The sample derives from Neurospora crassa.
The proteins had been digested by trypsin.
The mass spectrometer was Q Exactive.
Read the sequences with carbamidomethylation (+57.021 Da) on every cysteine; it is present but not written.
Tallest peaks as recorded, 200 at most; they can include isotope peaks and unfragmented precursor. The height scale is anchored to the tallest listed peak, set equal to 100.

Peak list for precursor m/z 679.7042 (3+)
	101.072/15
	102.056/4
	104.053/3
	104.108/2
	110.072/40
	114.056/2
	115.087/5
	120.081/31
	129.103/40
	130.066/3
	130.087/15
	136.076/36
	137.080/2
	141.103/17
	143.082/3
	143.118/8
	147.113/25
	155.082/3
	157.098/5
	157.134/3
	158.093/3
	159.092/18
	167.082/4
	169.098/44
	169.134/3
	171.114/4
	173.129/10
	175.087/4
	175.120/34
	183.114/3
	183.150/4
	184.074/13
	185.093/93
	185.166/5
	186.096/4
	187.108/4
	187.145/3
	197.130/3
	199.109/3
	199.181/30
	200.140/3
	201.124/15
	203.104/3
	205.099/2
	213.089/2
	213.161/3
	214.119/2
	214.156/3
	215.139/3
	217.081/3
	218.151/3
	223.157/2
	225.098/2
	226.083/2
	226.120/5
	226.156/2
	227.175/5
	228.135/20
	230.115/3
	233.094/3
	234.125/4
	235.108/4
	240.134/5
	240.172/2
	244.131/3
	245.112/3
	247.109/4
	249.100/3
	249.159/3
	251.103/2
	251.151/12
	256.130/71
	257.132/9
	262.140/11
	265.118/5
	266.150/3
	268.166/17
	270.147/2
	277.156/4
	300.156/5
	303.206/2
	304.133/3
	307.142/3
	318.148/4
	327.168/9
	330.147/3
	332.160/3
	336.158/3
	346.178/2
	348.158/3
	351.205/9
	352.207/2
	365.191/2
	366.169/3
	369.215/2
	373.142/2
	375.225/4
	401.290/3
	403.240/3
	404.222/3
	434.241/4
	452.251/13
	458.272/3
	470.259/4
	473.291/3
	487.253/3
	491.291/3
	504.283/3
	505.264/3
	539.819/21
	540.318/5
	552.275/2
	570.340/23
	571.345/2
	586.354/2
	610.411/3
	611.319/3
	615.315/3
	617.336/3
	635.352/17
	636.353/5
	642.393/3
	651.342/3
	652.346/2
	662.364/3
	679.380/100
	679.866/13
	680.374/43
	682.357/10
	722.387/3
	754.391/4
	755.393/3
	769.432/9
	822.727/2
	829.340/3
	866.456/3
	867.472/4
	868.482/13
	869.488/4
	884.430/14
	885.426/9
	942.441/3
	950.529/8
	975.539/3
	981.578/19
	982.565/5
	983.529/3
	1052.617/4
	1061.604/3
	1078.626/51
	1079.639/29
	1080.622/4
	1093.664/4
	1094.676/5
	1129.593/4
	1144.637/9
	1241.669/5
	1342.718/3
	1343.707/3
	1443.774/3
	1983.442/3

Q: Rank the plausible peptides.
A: [Acetyl]-AAAAPAVTTYPPLEERPLK (very high, 99%)

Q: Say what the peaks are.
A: 102.056 E immonium | 114.056 b1+ | 129.103 y1-H2O+ | 130.087 y1-NH3+ | 136.076 Y immonium | 137.080 Y immonium 13C | 147.113 y1+ | 157.098 a2+ | 167.082 b2-H2O+ | 185.093 b2+ | 186.096 b2+ 13C | 214.119 int(AAA) | 228.135 a3+ | 240.134 int(AAP) | 256.130 b3+ | 257.132 b3+ 13C | 268.166 int(PAV) | 327.168 b4+ | 348.158 int(TTY-H2O) | 366.169 int(TTY) | 369.215 int(PAVT) | 470.259 int(PAVTT) | 491.291 y8++ | 539.819 y9++ | 540.318 y9++ 13C | 642.393 y5+ | 722.387 y12++ | 981.578 y8+ | 1061.604 y9-NH3+ | 1078.626 y9+ | 1241.669 y10+ | 1342.718 y11+ | 1443.774 y12+

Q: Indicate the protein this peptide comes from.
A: Phosphomannomutase (sec53, Q7SCR9), residues 2 to 20.